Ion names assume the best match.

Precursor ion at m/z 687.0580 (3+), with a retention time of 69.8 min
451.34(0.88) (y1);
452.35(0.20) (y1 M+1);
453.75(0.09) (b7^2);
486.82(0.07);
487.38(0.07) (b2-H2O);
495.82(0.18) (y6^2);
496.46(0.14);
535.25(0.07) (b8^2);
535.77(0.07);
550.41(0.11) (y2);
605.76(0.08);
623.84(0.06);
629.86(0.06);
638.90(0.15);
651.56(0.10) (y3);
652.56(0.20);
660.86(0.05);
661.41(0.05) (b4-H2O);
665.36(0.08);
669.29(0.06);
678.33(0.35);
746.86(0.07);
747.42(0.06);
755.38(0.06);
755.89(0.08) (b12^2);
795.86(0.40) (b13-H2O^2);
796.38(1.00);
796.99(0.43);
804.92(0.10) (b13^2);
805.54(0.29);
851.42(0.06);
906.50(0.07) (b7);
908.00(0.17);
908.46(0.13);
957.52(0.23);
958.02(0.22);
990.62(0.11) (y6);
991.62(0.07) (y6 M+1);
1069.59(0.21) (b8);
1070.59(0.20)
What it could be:
1) [TMTpro]-AESSVGAYPIETVK[TMTpro] - 0.85
2) something unlisted - 0.15
Chemical formula: C80[13C]14H153N17[15N]4O29
Calculated mass: 2058.1494 Da
Error: +1.3 ppm
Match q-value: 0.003
Cleavage: one end was not made by the enzyme

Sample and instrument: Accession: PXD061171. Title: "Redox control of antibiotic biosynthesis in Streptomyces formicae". Source organism: Streptomyces formicae. Sample details: material: whole-cell biomass; medium: SFM agar; time: 5 days growth. The proteins had been digested by trypsin. The instrument was Orbitrap Eclipse, and the fragmentation method was CID. Fragment masses are of low resolution, good to about 0.5 m/z.